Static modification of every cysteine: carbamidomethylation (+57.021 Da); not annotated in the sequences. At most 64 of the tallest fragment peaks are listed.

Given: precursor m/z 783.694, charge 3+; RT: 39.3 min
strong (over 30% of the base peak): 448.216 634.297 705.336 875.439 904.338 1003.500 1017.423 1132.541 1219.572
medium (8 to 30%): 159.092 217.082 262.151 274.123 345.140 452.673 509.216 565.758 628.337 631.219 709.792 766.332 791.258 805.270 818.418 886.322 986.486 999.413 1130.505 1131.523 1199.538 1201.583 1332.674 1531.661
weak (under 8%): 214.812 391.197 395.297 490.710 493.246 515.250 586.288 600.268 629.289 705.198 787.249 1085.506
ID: ICDDGDEVLLSEQGLAWGESR
Confidence in the match: 0.99
Modified residues: only the fixed ones
Intensity explained: 79%
Cleavages seen: 14 of 20
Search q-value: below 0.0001
From protein: Ribonuclease J 1 (rnjA, A0A0D8FVU2)
Position in protein: 419-439
Protein's organism: Ferrimicrobium acidiphilum
Measured neutral mass: 2348.060 Da
Ion assignments: imm W = 159.092, int(SE) = 217.082, y2 = 262.151, b2 = 274.123, int(SEQ) = 345.140, y3 = 391.197, y4 = 448.216, y9-H2O²⁺ = 493.246, y5 = 634.297, y6 = 705.336, b7 = 805.270, y7 = 818.418, y8 = 875.439, b8-H2O = 886.322, b8 = 904.338, b9-H2O = 999.413, y9 = 1003.500, b9 = 1017.423, b10 = 1130.505, y10 = 1132.541, b11-H2O = 1199.538, y11 = 1219.572, b14 = 1531.661

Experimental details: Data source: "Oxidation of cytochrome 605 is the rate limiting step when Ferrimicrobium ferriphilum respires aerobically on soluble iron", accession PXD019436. organism=Ferrimicrobium acidiphilum DSM 19497. Sample conditions: strain: DSM 19497; material: cells. The proteins underwent trypsin digestion. Acquisition: HCD on Orbitrap Fusion.